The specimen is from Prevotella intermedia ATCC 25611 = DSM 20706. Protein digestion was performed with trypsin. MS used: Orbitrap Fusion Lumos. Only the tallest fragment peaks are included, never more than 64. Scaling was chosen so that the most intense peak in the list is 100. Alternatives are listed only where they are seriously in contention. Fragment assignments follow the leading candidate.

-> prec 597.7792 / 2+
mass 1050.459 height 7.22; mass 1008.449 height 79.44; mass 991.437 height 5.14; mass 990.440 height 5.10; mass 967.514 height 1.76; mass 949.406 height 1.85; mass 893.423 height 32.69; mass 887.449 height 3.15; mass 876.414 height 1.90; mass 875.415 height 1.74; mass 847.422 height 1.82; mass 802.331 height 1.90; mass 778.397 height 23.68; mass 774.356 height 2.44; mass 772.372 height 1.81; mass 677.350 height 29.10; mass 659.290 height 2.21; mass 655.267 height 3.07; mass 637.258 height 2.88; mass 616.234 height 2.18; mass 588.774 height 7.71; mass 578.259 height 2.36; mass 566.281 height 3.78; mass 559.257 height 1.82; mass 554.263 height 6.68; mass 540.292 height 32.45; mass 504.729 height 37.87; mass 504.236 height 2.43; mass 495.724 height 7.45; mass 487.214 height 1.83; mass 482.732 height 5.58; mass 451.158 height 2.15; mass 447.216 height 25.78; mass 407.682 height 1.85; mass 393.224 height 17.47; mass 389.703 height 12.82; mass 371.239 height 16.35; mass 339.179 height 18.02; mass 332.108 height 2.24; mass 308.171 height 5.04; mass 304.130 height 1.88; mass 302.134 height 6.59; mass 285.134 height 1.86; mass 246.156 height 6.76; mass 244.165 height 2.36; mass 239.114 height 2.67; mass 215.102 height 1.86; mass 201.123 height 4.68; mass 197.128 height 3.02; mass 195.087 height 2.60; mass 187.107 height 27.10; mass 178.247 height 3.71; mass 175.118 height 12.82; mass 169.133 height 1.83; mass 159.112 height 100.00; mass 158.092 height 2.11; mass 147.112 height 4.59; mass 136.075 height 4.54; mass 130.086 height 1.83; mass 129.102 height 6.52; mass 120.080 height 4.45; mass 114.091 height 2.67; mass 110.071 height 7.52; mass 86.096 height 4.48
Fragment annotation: 175.12 is y1 +R | 246.16 is y2 +A | 393.22 is y3 +F | 540.29 is y4 +F | 677.35 is y5 +H | 339.18 is y5(2+) | 778.40 is y6 +T | 389.70 is y6(2+) | 893.42 is y7 +N[Deamidated] | 447.22 is y7(2+) | 1008.45 is y8 +D | 504.73 is y8(2+) | 554.26 is y9(2+) +V | 187.11 is b2 +SV | 302.13 is b3 +D | 655.27 is b6 +N[Deamidated]TH | 802.33 is b7 +F | 949.41 is b8 +F | 158.09 is y1-NH3 | 875.42 is y7-H2O | 990.44 is y8-H2O | 495.72 is y8-H2O(2+) | 637.26 is b6-H2O | 159.11 is a2 | 588.77 is precursor-H2O(2+) | 215.10 is internal VD | 239.11 is internal TH | 285.13 is internal HF | 332.11 is internal DN[Deamidated]T | 110.07 is imm H | 120.08 is imm F | 876.41 is y7-H2O iso1 | 991.44 is y8-H2O iso1
Peptide: SVDN[Deamidated]THFFAR (0.99)
Modifications: deamidation on N4
Monoisotopic mass: 1193.5465 Da
Explained intensity: 83%
Backbone bonds with an ion: 9 of 9
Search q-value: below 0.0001
Neutral mass: 1193.544 Da